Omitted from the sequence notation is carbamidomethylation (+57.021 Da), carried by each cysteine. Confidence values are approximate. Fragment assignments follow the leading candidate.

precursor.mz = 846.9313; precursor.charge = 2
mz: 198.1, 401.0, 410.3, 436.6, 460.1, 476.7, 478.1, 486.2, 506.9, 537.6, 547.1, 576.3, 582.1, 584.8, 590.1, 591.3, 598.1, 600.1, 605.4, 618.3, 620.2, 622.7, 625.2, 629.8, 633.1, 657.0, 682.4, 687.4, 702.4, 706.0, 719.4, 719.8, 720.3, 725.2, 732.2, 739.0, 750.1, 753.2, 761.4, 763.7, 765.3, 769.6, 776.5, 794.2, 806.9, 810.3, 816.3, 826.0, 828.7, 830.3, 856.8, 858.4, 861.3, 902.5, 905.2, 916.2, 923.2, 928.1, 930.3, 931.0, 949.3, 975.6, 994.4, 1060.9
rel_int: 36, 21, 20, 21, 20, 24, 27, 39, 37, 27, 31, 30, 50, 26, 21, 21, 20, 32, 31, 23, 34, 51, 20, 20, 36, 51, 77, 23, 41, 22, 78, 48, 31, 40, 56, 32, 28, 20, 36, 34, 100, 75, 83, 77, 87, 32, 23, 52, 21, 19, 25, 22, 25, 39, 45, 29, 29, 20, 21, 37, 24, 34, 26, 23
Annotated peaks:
  460.1 y4
  547.1 b5
  702.4 y7
  816.3 y8
  930.3 y10
Interpretation: AIQSFSEGGNAGNVTLK
ID confidence: 90%
Modified residues: none | Precursor mass error: +0.1 ppm | Share of listed intensity explained: 6% | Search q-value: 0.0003

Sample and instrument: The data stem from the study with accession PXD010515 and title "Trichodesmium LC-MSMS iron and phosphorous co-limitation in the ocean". The analysed material came from Trichodesmium erythraeum IMS101. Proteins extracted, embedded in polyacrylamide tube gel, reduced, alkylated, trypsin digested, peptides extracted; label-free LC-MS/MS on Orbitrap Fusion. Sample conditions: strain: IMS101. Digestion: trypsin. For these measurements the instrument was Orbitrap Fusion. Fragments were measured at unit resolution, so match them within 0.5 m/z.